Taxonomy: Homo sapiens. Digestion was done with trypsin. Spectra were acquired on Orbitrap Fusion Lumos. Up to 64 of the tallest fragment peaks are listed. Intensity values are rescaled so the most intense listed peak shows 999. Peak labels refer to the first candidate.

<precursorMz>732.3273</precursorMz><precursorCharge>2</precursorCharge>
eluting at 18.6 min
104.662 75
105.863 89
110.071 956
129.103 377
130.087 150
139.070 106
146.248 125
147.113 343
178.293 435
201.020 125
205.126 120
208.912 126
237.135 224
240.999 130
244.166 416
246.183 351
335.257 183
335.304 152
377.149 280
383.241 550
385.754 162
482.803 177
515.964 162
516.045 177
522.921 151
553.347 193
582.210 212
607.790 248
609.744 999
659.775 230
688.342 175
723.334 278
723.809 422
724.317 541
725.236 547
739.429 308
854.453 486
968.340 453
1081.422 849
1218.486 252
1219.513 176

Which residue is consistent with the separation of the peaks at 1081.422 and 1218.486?
gap=137.064; residue=histidine (H); residue mass=137.059

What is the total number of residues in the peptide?
It contains 12 residues.

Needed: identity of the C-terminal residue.
Lysine, i.e. K.

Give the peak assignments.
y1 +K 147.113, y2 +V 246.183, y3 +H 383.241, y5 +GI 553.347, y6 +W 739.429, y7 +D 854.453, b6 725.236, b8 +WG 968.340, b9 +I 1081.422, b10 +H 1218.486, b10^2 609.744, y1-18 129.103, y1-17 130.087, internal HV 237.135, immonium H 110.071

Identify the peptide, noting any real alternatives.
- [Gln->pyro-Glu]-QNC[Carbamidomethyl]SHDWGIHVK (0.99)